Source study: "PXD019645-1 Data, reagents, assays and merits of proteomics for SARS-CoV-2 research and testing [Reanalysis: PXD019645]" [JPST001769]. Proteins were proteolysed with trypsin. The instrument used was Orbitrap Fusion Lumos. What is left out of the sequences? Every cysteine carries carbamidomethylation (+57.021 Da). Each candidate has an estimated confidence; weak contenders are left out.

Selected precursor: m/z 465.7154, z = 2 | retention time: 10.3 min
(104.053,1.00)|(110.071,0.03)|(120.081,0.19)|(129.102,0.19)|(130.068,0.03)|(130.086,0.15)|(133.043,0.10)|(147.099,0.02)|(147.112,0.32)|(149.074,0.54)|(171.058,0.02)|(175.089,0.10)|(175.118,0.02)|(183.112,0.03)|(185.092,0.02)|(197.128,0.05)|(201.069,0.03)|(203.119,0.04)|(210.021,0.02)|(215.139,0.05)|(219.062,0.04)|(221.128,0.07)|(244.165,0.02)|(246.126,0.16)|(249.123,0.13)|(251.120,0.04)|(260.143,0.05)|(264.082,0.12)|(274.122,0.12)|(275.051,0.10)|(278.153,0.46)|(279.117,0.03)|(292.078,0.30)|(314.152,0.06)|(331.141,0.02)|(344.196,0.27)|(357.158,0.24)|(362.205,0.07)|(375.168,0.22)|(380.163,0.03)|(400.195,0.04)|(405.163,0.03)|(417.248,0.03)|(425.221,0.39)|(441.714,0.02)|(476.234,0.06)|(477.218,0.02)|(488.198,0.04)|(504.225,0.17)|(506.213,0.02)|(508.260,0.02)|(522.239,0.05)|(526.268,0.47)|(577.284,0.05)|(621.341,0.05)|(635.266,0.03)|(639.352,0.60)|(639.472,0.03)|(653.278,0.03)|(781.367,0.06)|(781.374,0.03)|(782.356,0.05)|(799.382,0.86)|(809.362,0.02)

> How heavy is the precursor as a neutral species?
From (m/z − 1.00728) × 2 we get 929.416 Da.

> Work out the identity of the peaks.
M immonium 104.053
y6 799.382
y5 639.352
y4 526.268
y2 278.153
y3 425.221
y1 147.112
b2 292.078
int LTF-H2O 344.196
int CLT-H2O 357.158
int CLT 375.168
y1-H2O 129.102
F immonium 120.081
int CL-CO 246.126
y1-NH3 130.086
int TF 249.123
a2 264.082
int CL 274.122
C(cam) immonium 133.043
int LTF 362.205
int TF-CO 221.128
y2-H2O 260.143
int LT 215.139
y5-H2O 621.341
y6-NH3 782.356
int CLTF 522.239
int LT-H2O 197.128
b4-H2O 488.198
int FM-CO 251.120
y6 2+ 400.195
int TFM 380.163
b3 405.163
b5-H2O 635.266
int FM 279.117
b5 653.278
y6-H2O 781.374
y4-H2O 508.260
b4 506.213

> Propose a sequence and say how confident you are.
MCLTFMK (high)

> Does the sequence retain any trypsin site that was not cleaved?
None.

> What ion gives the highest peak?
m/z 104.053, ion M immonium, the immonium ion of methionine.

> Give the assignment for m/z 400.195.
The ion y6 2+ gives the peak at m/z 400.195; it corresponds to the last 6 residues (CLTFMK), charge 2+.